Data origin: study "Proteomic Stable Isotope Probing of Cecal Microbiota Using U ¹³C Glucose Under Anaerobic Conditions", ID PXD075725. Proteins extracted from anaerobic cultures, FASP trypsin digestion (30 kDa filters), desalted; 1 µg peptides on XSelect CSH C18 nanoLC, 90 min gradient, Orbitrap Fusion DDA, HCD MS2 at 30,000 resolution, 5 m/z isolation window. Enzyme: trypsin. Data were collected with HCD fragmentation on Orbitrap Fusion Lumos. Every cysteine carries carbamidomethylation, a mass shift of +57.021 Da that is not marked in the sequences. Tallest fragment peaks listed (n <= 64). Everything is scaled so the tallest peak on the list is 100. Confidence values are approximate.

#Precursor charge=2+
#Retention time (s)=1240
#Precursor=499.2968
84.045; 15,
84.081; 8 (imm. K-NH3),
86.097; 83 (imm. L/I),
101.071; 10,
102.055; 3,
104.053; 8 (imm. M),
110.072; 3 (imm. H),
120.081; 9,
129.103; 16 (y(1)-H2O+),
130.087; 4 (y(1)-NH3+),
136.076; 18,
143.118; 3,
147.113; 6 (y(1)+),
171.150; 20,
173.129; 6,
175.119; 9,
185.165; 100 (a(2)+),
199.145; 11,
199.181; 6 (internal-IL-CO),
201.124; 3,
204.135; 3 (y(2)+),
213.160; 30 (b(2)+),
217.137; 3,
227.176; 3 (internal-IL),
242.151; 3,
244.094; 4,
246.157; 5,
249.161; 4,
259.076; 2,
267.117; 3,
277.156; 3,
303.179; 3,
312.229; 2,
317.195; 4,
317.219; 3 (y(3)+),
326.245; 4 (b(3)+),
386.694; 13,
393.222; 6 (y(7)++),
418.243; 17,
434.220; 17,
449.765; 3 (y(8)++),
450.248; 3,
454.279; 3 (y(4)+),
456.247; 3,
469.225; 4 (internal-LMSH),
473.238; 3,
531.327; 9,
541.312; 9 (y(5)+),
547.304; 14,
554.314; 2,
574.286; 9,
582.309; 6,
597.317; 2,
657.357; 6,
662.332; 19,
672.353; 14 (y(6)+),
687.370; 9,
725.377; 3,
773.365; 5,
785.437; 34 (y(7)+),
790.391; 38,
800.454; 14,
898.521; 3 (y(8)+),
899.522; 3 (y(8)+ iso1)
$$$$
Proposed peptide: VILMSHLGK (0.99)
Modifications: none; Error: +0.0 ppm; Bonds covered: 8 of 8; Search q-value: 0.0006; Residues whose order the peaks leave open: none